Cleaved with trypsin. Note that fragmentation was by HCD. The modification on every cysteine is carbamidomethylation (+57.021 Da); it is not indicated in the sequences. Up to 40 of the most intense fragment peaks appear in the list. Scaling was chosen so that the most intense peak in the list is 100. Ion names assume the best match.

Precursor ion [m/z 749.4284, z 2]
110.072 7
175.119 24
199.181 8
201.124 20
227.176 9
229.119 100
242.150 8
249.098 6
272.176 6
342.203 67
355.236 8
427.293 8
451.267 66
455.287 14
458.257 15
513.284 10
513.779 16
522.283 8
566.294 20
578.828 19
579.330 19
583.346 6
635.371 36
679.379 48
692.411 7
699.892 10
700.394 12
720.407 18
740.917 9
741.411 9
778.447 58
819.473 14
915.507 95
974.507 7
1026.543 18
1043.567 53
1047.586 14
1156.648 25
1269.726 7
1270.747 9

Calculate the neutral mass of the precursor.
1496.842 Da, calculated as (m/z − 1.00728) × 2.

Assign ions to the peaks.
175.119 y1 +R
451.267 y3 +YI
566.294 y4 +D
679.379 y5 +I
778.447 y6 +V
915.507 y7 +H
458.257 y7++
1043.567 y8 +Q
522.283 y8++
1156.648 y9 +L
578.828 y9++
1269.726 y10 +I
635.371 y10++
699.892 y11++ +E
229.119 b2 +VE
342.203 b3 +I
455.287 b4 +L
583.346 b5 +Q
720.407 b6 +H
819.473 b7 +V
1047.586 b9 +ID
1026.543 y8-NH3
513.284 y8-H2O++
201.124 a2
427.293 a4
692.411 a6
740.917 precursor-NH3++
199.181 internal-IL-CO
227.176 internal-IL
242.150 internal-LQ
355.236 internal-ILQ
110.072 Imm-H
579.330 y9++ iso1
700.394 y11++ iso1

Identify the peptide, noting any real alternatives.
1. VEILQHVIDYIR, very high

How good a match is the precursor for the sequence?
+4.8 ppm, based on a calculated m/z of 749.4248.

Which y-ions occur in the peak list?
y1, y3, y4, y5, y6, y7, y8, y9, y10 and y11.